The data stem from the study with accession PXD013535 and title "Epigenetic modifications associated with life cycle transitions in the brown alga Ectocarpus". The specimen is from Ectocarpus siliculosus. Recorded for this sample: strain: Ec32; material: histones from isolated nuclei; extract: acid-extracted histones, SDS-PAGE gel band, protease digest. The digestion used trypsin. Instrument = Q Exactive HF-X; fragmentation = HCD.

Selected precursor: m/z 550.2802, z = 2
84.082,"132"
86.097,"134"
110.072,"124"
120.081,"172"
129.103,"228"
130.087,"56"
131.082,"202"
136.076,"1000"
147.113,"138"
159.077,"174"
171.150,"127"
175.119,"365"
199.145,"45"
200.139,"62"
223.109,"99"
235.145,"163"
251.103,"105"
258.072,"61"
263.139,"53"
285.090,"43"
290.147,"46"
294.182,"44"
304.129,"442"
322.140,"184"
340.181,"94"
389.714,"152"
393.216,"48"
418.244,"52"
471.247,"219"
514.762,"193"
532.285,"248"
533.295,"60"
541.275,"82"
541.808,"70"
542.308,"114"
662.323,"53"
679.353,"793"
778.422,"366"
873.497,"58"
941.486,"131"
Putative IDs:
1) ASYVFNKDR 0.99
Modified residues: none
Theoretical neutral mass: 1098.5458 Da
Precursor error: +0.0 ppm
Bonds covered: 8 of 8
Protein match: Uncharacterized protein (Esi_0008_0242, D7G778)
Residues: 64-72
Species: Ectocarpus siliculosus
Neutral mass: 1098.546 Da
Order taken from the database: none
Identified fragments: 84.082 [imm K-NH3], 120.081 [imm F], 131.082 [a2], 136.076 [imm Y], 159.077 [b2], 175.119 [y1], 223.109 [SY-CO internal], 235.145 [YV-CO internal], 251.103 [SY internal], 263.139 [YV internal], 290.147 [y2], 304.129 [b3-H2O], 322.140 [b3], 340.181 [y5^2+], 389.714 [y6^2+], 418.244 [y3], 471.247 [y7^2+], 514.762 [y8^2+], 532.285 [y4], 541.275 [precursor-H2O^2+], 662.323 [y5-NH3], 679.353 [y5], 778.422 [y6], 941.486 [y7]